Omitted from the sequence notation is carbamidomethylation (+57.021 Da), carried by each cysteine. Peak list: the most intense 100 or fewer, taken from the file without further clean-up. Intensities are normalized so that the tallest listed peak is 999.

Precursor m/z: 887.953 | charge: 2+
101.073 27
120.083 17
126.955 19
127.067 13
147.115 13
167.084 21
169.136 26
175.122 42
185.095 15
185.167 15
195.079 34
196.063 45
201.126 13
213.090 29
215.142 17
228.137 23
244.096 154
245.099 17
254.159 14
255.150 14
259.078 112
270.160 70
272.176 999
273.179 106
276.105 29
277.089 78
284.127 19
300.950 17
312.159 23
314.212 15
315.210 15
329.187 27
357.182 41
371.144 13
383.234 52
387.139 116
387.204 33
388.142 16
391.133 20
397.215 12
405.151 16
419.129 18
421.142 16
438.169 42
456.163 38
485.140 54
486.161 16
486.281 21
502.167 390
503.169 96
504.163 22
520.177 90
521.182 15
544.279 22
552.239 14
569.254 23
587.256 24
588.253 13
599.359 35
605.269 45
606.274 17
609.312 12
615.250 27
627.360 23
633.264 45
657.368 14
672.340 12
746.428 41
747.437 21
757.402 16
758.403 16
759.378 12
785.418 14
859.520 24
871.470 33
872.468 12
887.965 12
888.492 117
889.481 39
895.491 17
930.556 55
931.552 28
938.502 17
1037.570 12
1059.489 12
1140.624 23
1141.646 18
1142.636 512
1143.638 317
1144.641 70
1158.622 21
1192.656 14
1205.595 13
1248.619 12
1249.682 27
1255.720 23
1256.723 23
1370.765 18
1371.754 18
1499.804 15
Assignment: EM[Oxidation]QDIPDALFIVDPR
Assignment confidence: 0.99
Other contenders: none found
PTMs: oxidation on M2
Chemical formula: C78H123N19O26S
Calculated monoisotopic mass: 1773.8607 Da
Bonds covered: 11 of 14
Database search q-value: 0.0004
Protein match: Small ribosomal subunit protein uS2 (rpsB, A0A1D2K665)
Order taken from the database: E1-M2, P6-D7, I11-V12
Ions assigned: y1 at 175.122, y2 at 272.176, y3 at 387.204, y5 at 599.359, y6 at 746.428, y7 at 859.520, y8 at 930.556, y10 at 1142.636, y11 at 1255.720, b2 at 277.089, b3 at 405.151, b4 at 520.177, b5 at 633.264, y2-NH3 at 255.150, b2-CH4SO at 213.090, b2-H2O at 259.078, b3-H2O at 387.139, b4-H2O at 502.167, b5-H2O at 615.250, a5 at 605.269, internal QD at 244.096, internal M[Oxidation]Q at 276.105, internal PDA at 284.127, internal VDP at 312.159, internal QDI at 357.182, internal M[Oxidation]QD at 391.133, internal IPDA at 397.215, internal PDALFI at 657.368, immonium Q at 101.073, immonium F at 120.083, internal QD iso1 at 245.099, y2 iso1 at 273.179, b3-H2O iso1 at 388.142, b4-H2O iso1 at 503.169, b4 iso1 at 521.182, a5 iso1 at 606.274, y6 iso1 at 747.437, y8 iso1 at 931.552, y10 iso1 at 1143.638, y10 iso2 at 1144.641, y11 iso1 at 1256.723

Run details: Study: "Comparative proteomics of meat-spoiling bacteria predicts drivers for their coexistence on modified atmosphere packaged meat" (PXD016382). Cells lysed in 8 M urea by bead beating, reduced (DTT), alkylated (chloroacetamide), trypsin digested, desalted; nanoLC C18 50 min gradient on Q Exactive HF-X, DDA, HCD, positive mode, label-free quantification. Sample details: material: bacterial cells; medium: meat simulation medium; time: exponential growth phase. The peptides come from proteins digested with trypsin. The spectra come from Q Exactive HF-X, and fragmentation was by HCD.